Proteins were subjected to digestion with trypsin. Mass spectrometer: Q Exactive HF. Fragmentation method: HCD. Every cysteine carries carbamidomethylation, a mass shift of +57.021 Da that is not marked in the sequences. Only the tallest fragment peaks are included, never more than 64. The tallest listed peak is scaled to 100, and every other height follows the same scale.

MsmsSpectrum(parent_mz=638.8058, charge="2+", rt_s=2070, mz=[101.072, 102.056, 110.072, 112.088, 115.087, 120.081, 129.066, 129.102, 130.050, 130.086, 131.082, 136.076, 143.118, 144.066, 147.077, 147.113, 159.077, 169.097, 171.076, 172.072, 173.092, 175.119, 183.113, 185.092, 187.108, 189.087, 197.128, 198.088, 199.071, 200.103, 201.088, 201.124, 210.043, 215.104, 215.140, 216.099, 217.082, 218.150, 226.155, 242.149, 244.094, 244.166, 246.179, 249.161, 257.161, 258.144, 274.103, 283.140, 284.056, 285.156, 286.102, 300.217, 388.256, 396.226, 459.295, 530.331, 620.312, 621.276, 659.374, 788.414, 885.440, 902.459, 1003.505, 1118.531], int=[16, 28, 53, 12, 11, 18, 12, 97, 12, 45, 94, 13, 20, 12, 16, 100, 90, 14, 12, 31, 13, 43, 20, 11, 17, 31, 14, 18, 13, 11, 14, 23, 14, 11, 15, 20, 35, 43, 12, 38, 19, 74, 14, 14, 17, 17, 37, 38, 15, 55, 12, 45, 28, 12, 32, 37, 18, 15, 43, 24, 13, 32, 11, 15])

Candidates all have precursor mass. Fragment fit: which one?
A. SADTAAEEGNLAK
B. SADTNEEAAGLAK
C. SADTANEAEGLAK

SADTNEEAAGLAK, labeled B. Counting the matched b and y ions gives 7 for A, 12 for B and 8 for C.

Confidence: near certain
Interpreted peaks:
147.113,y1
129.102,y1-H2O
131.082,a2
159.077,b2
130.086,y1-NH3
659.374,y7
218.150,y2
242.149,internal-AGL
274.103,b3
530.331,y6
459.295,y5
902.459,y9
388.256,y4
102.056,Imm-E
788.414,y8
201.124,y2-NH3
1118.531,y11
885.440,y9-NH3
1003.505,y10
200.103,internal-AAG